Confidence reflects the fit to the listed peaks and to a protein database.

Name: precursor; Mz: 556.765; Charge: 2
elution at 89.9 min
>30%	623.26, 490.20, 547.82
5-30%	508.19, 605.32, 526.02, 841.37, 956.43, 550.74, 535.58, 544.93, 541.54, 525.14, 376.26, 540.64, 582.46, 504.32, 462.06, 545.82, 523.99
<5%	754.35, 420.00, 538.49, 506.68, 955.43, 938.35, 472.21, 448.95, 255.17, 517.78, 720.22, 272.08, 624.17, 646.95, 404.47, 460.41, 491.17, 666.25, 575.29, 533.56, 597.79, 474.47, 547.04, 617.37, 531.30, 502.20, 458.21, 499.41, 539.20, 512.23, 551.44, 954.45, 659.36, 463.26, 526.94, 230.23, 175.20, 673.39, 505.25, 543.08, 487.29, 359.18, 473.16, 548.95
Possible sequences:
  [TMT6plex]-YDDMSPR (0.99)
Theoretical neutral mass: 1111.5171 Da | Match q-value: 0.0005 | Cleavage: one end was not made by the enzyme | Stretches of unproven order: none
Peak assignments: 175.20 [y1]; 255.17 [y2-NH3]; 272.08 [y2]; 359.18 [y3]; 472.21 [y4-H2O]; 490.20 [y4]; 491.17 [y4 isotope]; 508.19 [b2]; 547.82 [precursor-H2O²⁺]; 605.32 [b3-H2O or y5]; 623.26 [b3]; 624.17 [b3 isotope]; 720.22 [y6]; 754.35 [b4]; 841.37 [b5]; 938.35 [b6]

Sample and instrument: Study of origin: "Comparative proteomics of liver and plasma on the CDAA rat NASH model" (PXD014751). The biological source of the sample is Rattus norvegicus. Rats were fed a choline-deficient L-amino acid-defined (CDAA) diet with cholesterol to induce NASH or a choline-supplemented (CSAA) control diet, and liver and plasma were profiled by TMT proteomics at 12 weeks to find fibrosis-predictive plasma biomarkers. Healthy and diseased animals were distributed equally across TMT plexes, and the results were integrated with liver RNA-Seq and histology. Recorded for this sample: strain: Han Wistar (RjHan:WI); time: 12 weeks on diet; diet: CDAA and CSAA animals mixed in one TMT plex. Peptides were generated by digestion with trypsin. Measured on Orbitrap Fusion Lumos (CID). Expect fragment mass errors of up to 0.5 m/z.